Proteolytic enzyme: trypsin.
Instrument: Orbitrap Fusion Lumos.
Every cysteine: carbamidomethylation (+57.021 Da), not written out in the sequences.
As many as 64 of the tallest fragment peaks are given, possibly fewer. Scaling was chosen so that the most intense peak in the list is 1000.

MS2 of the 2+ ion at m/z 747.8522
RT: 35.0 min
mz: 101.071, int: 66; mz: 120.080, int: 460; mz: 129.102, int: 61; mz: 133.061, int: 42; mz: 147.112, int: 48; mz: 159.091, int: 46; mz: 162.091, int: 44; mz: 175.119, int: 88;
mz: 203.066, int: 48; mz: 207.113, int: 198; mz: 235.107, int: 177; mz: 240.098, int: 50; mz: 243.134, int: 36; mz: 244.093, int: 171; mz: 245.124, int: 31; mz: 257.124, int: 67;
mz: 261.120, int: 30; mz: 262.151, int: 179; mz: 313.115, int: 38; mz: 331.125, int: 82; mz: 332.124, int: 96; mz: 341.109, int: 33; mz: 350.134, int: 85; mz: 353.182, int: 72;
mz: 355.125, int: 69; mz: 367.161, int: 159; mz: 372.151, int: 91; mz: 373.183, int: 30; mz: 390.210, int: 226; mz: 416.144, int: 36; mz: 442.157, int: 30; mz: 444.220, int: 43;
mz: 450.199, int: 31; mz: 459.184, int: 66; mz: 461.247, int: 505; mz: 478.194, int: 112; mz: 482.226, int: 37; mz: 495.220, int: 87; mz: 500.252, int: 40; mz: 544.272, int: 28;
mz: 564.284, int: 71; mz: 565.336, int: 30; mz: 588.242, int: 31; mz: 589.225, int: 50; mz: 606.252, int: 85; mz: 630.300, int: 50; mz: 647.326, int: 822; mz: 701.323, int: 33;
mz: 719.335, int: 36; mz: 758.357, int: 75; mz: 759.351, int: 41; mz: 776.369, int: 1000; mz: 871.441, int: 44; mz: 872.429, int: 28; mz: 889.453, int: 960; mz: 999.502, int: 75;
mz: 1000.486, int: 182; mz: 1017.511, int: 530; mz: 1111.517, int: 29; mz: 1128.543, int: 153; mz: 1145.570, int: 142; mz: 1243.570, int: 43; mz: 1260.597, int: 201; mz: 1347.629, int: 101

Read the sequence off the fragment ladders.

Taking the precursor at m/z 747.8522 with its charge of 2+, we get a neutral mass of 1493.690 Da.

y-ion ladder, read starting at the C-terminus, from H2O plus a proton (19.018):
y1 175.119: +156.101 = R
y2 262.151: +87.032 = S
y3 390.210: +128.059 = Q
y4 461.247: +71.037 = A
y5 647.326: +186.079 = W
y6 776.369: +129.043 = E
y7 889.453: +113.084 = L/I
y8 1017.511: +128.058 = Q
y9 1145.570: +128.059 = Q
y10 1260.597: +115.027 = D
y11 1347.629: +87.032 = S
End of the y ladder to MH+: 147.07 = F

b ions, from the N-terminus, starting at a proton (1.007):
b2 235.107: +234.100 = a gap consistent with A + Y, or F + S, or H + P
b3 350.134: +115.027 = D
b4 478.194: +128.060 = Q
b5 606.252: +128.058 = Q
b6 719.335: +113.083 = L/I

So the match is FSDQQLEWAQSR, and its mass works out to 1493.690 Da. The mass differences alone cannot distinguish L from I.

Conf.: 0.99
Marked peaks:
- Q immonium, 101.071
- F immonium, 120.080
- W immonium, 159.091
- y1+, 175.119
- internal-SD, 203.066
- a2+, 207.113
- b2+, 235.107
- internal-LE, 243.134
- internal-DQ, 244.093
- y2-NH3+, 245.124
- internal-QQ, 257.124
- y2+, 262.151
- internal-SDQ-H2O, 313.115
- internal-SDQ, 331.125
- b3-H2O+, 332.124
- b3+, 350.134
- internal-DQQ, 372.151
- y3-NH3+, 373.183
- y3+, 390.210
- y4-NH3+, 444.220
- a4+, 450.199
- internal-SDQQ, 459.184
- y4+, 461.247
- b4+, 478.194
- y8-H2O++, 500.252
- y9-H2O++, 564.284
- b5-H2O+, 588.242
- b5-NH3+, 589.225
- b5+, 606.252
- y5-NH3+, 630.300
- y5+, 647.326
- b6-H2O+, 701.323
- b6+, 719.335
- y6-H2O+, 758.357
- y6+, 776.369
- y7-H2O+, 871.441
- y7-NH3+, 872.429
- y7+, 889.453
- y8-H2O+, 999.502
- y8-NH3+, 1000.486
- y8+, 1017.511
- y9-NH3+, 1128.543
- y9+, 1145.570
- y10-NH3+, 1243.570
- y10+, 1260.597
- y11+, 1347.629